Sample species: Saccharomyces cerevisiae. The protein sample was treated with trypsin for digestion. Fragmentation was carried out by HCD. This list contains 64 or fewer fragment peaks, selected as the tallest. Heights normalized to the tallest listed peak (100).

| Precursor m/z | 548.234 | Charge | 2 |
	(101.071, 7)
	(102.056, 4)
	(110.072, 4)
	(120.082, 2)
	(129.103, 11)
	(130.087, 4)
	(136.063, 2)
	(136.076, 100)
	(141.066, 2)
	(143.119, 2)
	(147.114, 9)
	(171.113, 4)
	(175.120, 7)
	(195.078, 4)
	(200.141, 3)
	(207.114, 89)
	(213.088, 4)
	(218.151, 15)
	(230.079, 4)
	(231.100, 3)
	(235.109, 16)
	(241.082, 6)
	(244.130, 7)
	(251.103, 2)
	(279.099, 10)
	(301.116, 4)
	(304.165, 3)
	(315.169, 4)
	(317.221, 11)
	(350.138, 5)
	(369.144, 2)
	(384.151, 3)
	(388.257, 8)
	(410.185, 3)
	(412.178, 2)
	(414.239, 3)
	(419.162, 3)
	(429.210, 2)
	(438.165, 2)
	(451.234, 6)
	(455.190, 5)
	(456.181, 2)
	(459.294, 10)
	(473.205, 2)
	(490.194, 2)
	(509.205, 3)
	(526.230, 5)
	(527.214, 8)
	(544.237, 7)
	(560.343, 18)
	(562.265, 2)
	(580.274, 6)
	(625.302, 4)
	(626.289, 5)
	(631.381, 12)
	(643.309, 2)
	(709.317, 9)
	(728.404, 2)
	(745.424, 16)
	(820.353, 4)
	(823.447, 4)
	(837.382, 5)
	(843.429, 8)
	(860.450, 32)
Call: EEQEEFER (90%)
Elemental formula: C45H66N12O20
Cleavages seen: 6 of 7
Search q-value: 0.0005
Order taken from the database: none
Peak identities:
y5: 709.317
y1: 175.120
Q immonium: 101.071
b2-H2O: 241.082
y3: 451.234
y4: 580.274
y6: 837.382
y6-NH3: 820.353
a1: 102.056
y6-H2O 2+: 410.185
y2: 304.165
a2: 231.100
b3-H2O: 369.144
F immonium: 120.082
y4-H2O: 562.265